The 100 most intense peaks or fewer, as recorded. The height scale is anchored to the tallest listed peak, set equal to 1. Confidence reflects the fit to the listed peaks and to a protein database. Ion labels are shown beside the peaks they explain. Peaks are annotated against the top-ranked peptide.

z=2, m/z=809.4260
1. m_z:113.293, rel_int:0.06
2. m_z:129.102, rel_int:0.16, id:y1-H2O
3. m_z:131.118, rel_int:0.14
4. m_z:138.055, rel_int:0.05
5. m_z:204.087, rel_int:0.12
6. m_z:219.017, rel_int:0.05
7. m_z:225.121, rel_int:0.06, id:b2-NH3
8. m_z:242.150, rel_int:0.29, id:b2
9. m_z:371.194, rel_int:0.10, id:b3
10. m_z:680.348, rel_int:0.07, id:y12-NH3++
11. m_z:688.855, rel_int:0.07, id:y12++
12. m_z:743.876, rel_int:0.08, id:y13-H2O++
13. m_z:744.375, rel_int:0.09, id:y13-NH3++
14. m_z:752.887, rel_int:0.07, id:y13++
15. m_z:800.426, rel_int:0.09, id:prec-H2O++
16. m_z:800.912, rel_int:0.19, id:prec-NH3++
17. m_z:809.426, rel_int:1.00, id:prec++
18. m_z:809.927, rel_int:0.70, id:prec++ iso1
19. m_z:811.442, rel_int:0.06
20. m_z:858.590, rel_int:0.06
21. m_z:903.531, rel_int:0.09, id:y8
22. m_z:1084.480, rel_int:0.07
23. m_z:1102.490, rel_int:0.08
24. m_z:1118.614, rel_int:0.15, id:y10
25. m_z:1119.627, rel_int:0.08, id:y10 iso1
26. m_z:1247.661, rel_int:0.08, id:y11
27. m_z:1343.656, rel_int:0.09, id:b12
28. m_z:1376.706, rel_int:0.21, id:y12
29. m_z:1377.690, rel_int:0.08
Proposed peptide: LQEESQNASDKLKK, probability 90%
Mods: none
Elemental formula: C67H116N20O26
Error: +0.3 ppm
Explained intensity: 83%
Bond coverage: 6 of 13
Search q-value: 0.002
Measured neutral mass: 1616.837 Da

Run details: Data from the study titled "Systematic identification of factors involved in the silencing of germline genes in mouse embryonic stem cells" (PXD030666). Material from Mus musculus was analysed. The sample: material: embryonic stem cells; genotype: Usp7 knockout; treatment: anti-USP7 immunoprecipitation; extract: USP7 immunoprecipitate. Peptides were produced with trypsin as the protease. The data come from Q Exactive Plus.